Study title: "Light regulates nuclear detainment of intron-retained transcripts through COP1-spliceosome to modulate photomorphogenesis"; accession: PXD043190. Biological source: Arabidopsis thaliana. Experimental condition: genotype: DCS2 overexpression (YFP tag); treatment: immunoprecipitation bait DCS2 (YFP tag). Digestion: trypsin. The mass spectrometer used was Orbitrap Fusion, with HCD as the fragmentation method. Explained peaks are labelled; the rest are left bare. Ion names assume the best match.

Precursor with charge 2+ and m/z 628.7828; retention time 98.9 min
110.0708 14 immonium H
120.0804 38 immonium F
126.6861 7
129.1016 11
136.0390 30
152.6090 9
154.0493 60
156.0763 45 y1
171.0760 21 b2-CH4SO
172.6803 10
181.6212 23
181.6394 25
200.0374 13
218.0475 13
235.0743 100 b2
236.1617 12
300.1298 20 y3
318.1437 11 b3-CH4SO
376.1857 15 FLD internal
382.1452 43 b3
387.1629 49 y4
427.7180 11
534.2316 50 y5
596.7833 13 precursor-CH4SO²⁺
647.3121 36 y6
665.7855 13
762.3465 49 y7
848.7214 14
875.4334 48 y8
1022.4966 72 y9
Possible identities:
1) SM[Oxidation]FLDLFSGSH: 0.99
Modifications: oxidation on M2; Molecular formula: C56H81N13O18S; Calculated monoisotopic mass: 1255.5543 Da; Precursor error: -2.6 ppm; Matched intensity: 71%; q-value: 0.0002; Specificity: one end was not made by the enzyme